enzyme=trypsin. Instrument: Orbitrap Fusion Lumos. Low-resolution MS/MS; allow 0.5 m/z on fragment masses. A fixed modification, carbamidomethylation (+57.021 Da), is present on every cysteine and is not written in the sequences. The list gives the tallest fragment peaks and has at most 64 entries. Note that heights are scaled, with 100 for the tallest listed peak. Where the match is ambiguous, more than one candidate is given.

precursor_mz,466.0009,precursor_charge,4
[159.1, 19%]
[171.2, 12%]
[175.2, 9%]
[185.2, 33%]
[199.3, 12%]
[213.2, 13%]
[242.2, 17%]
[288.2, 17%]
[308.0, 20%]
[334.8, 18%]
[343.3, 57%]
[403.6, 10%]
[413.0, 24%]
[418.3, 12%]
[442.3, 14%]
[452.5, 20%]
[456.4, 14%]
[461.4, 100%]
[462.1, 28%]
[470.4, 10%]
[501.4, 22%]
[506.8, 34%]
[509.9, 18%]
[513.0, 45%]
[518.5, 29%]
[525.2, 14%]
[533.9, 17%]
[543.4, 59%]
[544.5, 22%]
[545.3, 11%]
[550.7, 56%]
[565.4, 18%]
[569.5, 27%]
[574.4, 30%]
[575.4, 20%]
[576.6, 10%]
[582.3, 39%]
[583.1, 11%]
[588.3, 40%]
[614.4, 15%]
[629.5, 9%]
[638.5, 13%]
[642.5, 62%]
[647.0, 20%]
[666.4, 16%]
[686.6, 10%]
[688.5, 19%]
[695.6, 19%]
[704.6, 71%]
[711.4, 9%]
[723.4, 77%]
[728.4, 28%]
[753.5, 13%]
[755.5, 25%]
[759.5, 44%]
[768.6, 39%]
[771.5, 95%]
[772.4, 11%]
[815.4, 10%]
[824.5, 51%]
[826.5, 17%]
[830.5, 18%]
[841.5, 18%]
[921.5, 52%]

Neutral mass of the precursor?
1859.974 Da [(m/z − 1.00728) × 4].

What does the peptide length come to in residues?
17 residues.

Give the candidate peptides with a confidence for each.
VLLKDEGANPTGTFKDR [0.99]

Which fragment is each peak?
- 461.4: y8²⁺
- 723.4: y6
- 704.6: y13²⁺
- 550.7: y15³⁺
- 921.5: y8
- 824.5: y7
- 513.0: y14³⁺
- 588.3: y16³⁺
- 768.6: y14²⁺
- 582.3: y11²⁺
- 185.2: a2
- 518.5: y9²⁺
- 569.5: b5
- 755.5: b7
- 413.0: y7²⁺
- 647.0: y12²⁺
- 565.4: y4
- 826.5: b8
- 666.4: y5
- 213.2: b2
- 418.3: y3
- 175.2: y1

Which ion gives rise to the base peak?
m/z 461.4 is labelled y8²⁺, which refers to the last 8 residues (PTGTFKDR), charge 2+.